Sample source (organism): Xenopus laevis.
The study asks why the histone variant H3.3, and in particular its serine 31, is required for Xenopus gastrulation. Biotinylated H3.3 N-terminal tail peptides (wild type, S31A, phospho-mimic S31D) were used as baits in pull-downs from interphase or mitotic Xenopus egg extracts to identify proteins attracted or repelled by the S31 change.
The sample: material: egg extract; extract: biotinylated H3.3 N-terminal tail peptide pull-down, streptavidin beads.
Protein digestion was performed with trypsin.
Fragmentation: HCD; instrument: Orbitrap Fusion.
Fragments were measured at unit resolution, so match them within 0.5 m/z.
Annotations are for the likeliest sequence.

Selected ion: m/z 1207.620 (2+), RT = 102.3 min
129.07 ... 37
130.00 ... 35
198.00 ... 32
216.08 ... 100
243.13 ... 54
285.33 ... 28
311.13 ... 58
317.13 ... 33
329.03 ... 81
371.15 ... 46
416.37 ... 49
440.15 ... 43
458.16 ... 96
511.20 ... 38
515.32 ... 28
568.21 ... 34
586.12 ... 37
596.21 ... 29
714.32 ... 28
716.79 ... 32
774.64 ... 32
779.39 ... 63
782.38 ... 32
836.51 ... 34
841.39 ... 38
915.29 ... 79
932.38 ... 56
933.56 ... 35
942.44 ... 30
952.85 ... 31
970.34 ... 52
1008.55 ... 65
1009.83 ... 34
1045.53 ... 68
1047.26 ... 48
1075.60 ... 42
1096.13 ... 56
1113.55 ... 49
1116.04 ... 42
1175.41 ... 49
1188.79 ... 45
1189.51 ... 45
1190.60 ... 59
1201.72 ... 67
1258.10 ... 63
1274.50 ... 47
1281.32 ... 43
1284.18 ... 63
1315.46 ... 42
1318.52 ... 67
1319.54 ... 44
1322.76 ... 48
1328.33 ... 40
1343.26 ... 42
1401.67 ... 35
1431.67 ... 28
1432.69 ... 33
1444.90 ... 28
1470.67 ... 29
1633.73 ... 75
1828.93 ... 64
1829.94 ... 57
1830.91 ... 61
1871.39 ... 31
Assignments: 317.13 y3 +GLK, 416.37 y4 +V, 515.32 y5 +V, 841.39 y7 +YY, 1075.60 y9 +AY, 1189.51 y10 +N, 1318.52 y11 +E, 1431.67 y12 +L, 1828.93 y16, 216.08 b2 +NT, 329.03 b3 +L, 458.16 b4 +E, 586.12 b5 +Q, 782.38 b7 +PV, 129.07 y1-H2O, 198.00 b2-H2O, 311.13 b3-H2O, 440.15 b4-H2O, 568.21 b5-H2O, 1319.54 y11+i, 1829.94 y16+i
Best match: NTLEQPVSNLENAYYYVVGLK
Confidence: confident, 99%
Other contenders: -
Modified residues: none | Formula: C110H168N26O35 | Share of listed intensity explained: 35% | Bonds covered: 13 of 20 | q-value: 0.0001 | Residues whose order the peaks leave open: N1-T2, P6-V7, S8-N9, A13-Y14, G19-K21